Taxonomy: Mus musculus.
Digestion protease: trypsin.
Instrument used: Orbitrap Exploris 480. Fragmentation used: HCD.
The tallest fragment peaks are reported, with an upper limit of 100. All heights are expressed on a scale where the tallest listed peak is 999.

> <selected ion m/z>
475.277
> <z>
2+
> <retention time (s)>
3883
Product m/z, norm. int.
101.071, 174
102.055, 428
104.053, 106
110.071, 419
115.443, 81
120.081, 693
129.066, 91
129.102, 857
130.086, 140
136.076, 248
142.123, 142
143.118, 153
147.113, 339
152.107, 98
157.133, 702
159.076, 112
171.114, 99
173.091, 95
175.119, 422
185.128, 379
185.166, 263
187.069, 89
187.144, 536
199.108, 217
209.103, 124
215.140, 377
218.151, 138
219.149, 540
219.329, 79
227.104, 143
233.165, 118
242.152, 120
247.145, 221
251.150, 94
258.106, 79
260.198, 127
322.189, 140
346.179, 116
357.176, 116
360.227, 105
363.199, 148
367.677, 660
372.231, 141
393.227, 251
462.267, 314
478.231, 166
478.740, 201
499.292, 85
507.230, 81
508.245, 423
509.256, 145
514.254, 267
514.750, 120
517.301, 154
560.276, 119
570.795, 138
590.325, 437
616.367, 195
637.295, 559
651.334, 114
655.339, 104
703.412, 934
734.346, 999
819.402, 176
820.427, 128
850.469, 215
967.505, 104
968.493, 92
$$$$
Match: VFLQVTSR
Confidence: secure, 99%
Formula: C43H72N12O12
Theoretical neutral mass: 948.5393 Da
Intensity explained: 25%
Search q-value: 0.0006
Protein: Tubulin-specific chaperone C (Tbcc, Q8VCN9)
Residues: 266-273
Observed mass: 948.539 Da
Marked peaks:
mz,ion
703.412,y(6)
120.081,F immonium
219.149,a(2)
590.325,y(5)
175.119,y(1)
462.267,y(4)
247.145,b(2)
850.469,y(7)
101.071,Q immonium
363.199,y(3)
360.227,b(3)